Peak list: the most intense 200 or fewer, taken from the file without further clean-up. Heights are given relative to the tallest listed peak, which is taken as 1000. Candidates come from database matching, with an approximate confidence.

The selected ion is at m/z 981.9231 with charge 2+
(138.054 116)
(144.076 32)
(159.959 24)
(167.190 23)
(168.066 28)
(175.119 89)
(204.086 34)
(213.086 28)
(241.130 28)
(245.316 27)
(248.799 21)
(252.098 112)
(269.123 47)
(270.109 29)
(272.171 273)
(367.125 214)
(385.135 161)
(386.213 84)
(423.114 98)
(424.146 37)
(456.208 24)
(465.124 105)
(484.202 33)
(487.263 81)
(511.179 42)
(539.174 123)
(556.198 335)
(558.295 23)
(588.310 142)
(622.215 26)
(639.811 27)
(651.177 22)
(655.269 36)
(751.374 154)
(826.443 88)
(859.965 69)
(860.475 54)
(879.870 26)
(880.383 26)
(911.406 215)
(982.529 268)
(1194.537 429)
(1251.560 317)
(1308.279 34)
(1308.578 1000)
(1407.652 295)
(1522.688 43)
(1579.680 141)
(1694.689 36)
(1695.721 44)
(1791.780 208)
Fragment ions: 144.076 (a1) | 175.119 (y1) | 213.086 (int PD) | 241.130 (a2) | 252.098 (b2-NH3) | 269.123 (b2) | 270.109 (int PDG) | 272.171 (y2) | 367.125 (b3-NH3) | 385.135 (int PDGD) | 386.213 (y3) | 424.146 (b4-NH3) | 484.202 (int PDGDV) | 487.263 (y4) | 539.174 (b5-NH3) | 556.198 (b5) | 588.310 (y5) | 655.269 (b6) | 751.374 (y6) | 911.406 (y7) | 1194.537 (y9) | 1251.560 (y10) | 1308.578 (y11) | 1407.652 (y12) | 1522.688 (y13) | 1579.680 (y14) | 1791.780 (y16)
Possible peptides:
* (cam)-NPDGDVGGPWC(cam)YTTNPR, probability 0.35
Observed mass: 1961.832 Da

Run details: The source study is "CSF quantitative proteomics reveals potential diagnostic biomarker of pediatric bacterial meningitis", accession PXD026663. The sample material stems from Homo sapiens. Recorded for this sample: material: cerebrospinal fluid. The protease used was trypsin. MS instrument: Q Exactive. Fragment peaks have been charge-reduced to 1+ wherever their charge could be determined.